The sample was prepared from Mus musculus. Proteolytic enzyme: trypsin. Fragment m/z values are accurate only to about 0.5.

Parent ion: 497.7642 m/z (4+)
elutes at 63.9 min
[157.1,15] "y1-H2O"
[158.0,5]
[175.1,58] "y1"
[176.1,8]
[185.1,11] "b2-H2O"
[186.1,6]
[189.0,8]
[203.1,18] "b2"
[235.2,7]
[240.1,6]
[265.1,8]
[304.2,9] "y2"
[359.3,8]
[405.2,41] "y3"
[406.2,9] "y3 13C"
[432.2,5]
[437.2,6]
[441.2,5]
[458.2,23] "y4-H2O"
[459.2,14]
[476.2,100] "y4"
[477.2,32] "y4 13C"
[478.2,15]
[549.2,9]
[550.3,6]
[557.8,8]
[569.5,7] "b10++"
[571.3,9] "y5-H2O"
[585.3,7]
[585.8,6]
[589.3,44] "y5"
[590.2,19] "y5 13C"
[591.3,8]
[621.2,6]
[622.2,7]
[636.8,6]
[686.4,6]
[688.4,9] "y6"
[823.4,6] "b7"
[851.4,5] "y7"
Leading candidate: TTSEKYLGKEYVIATER - 0.99
Molecular formula: C88H142N22O30 | Calculated monoisotopic mass: 1987.0262 Da | Cleavages seen: 9 of 16 | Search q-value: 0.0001 | Organism: Mus musculus | Observed mass: 1987.028 Da | Order not shown by the fragments: S3-L7, G8-E10